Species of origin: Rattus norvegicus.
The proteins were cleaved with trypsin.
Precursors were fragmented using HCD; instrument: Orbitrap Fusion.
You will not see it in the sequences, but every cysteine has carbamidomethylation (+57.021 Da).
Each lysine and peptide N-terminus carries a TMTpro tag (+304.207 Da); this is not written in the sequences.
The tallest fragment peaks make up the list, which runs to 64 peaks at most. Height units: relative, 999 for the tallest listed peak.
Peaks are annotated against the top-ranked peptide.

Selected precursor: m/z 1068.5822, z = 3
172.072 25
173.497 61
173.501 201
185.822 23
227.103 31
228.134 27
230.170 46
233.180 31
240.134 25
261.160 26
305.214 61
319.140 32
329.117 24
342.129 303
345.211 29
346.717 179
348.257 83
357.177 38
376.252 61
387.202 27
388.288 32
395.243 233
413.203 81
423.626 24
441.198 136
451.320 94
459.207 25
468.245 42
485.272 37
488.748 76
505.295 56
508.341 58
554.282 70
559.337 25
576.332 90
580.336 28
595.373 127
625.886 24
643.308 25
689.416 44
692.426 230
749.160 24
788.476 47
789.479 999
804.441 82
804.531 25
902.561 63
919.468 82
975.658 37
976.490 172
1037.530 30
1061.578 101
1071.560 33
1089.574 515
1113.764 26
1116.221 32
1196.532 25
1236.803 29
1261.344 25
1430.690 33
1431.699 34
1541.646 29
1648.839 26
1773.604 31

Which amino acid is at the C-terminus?
Lysine [K].

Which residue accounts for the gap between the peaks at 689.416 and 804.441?
Difference 115.025, in line with aspartate (D) (residue mass 115.027).

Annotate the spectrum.
451.320 = y1 +K | 508.341 = y2 +G | 595.373 = y3 +S | 692.426 = y4 +P | 346.717 = y4++ | 789.479 = y5 +P | 395.243 = y5++ | 902.561 = y6 +L | 376.252 = b1 +A | 505.295 = b2 +E | 576.332 = b3 +A | 689.416 = b4 +L | 804.441 = b5 +D | 919.468 = b6 +D | 976.490 = b7 +G | 1089.574 = b8 +L | 1430.690 = b11 +PED | 1071.560 = b8-H2O | 348.257 = a1 | 1061.578 = a8 | 172.072 = internal GN | 227.103 = internal PE | 228.134 = internal NL | 261.160 = internal LF | 319.140 = internal FGN | 342.129 = internal PED | 441.198 = internal PEDV | 554.282 = internal PEDVL | 305.214 = intact tag | 1431.699 = b11 M+1

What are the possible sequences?
1. AEALDDGLPEDVLFGNLDLLPPSGK 99%

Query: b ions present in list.
b1, b2, b3, b4, b5, b6, b7, b8 and b11.